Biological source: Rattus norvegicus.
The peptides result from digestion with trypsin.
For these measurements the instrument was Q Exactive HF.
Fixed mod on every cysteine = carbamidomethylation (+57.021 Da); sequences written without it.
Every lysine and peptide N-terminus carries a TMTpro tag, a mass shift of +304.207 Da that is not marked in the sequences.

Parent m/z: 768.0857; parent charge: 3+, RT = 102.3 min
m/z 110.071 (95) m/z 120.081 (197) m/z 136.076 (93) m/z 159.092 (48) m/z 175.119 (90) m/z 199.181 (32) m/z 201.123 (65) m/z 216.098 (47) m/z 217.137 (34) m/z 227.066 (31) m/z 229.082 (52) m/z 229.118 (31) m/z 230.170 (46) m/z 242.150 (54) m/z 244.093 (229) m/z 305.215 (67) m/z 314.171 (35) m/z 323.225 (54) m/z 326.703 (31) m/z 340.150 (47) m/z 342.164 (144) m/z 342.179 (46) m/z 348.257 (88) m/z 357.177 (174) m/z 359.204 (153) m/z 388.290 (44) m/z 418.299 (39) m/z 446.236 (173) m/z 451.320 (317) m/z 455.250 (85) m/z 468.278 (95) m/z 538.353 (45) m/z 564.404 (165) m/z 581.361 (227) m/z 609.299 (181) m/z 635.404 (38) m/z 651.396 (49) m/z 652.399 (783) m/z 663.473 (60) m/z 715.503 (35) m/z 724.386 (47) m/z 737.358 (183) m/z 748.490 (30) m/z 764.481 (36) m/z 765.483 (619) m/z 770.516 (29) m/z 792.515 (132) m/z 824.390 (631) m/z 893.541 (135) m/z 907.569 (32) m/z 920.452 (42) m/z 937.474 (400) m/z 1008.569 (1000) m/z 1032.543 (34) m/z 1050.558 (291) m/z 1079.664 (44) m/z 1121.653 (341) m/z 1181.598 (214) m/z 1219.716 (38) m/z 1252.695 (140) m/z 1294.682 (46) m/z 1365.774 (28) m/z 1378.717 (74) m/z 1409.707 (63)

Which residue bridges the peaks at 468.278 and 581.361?
Delta = 113.083; match: leucine or isoleucine (L/I) (residue mass 113.084).

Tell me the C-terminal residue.
Residue: arginine (R).

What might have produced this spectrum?
1. YLALQDLMLLSQYSPSR 99%

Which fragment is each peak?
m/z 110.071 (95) [n/a] m/z 120.081 (197) [n/a] m/z 136.076 (93) [imm. Y] m/z 159.092 (48) [n/a] m/z 175.119 (90) [y(1)] m/z 199.181 (32) [n/a] m/z 201.123 (65) [LS internal] m/z 216.098 (47) [SQ internal] m/z 217.137 (34) [n/a] m/z 227.066 (31) [n/a] m/z 229.082 (52) [n/a] m/z 229.118 (31) [DL internal] m/z 230.170 (46) [n/a] m/z 242.150 (54) [LQ internal] m/z 244.093 (229) [QD internal] m/z 305.215 (67) [whole tag] m/z 314.171 (35) [n/a] m/z 323.225 (54) [n/a] m/z 326.703 (31) [n/a] m/z 340.150 (47) [n/a] m/z 342.164 (144) [n/a] m/z 342.179 (46) [y(3)-NH3] m/z 348.257 (88) [n/a] m/z 357.177 (174) [LQD internal] m/z 359.204 (153) [y(3)] m/z 388.290 (44) [n/a] m/z 418.299 (39) [n/a] m/z 446.236 (173) [y(4)] m/z 451.320 (317) [n/a] m/z 455.250 (85) [n/a] m/z 468.278 (95) [b(1)] m/z 538.353 (45) [n/a] m/z 564.404 (165) [n/a] m/z 581.361 (227) [b(2)] m/z 609.299 (181) [y(5)] m/z 635.404 (38) [n/a] m/z 651.396 (49) [n/a] m/z 652.399 (783) [b(3)] m/z 663.473 (60) [n/a] m/z 715.503 (35) [n/a] m/z 724.386 (47) [n/a] m/z 737.358 (183) [y(6)] m/z 748.490 (30) [n/a] m/z 764.481 (36) [n/a] m/z 765.483 (619) [b(4)] m/z 770.516 (29) [n/a] m/z 792.515 (132) [n/a] m/z 824.390 (631) [y(7)] m/z 893.541 (135) [b(5)] m/z 907.569 (32) [n/a] m/z 920.452 (42) [y(8)-NH3] m/z 937.474 (400) [y(8)] m/z 1008.569 (1000) [b(6)] m/z 1032.543 (34) [y(9)-H2O] m/z 1050.558 (291) [y(9)] m/z 1079.664 (44) [n/a] m/z 1121.653 (341) [b(7)] m/z 1181.598 (214) [y(10)] m/z 1219.716 (38) [n/a] m/z 1252.695 (140) [b(8)] m/z 1294.682 (46) [y(11)] m/z 1365.774 (28) [b(9)] m/z 1378.717 (74) [n/a] m/z 1409.707 (63) [y(12)]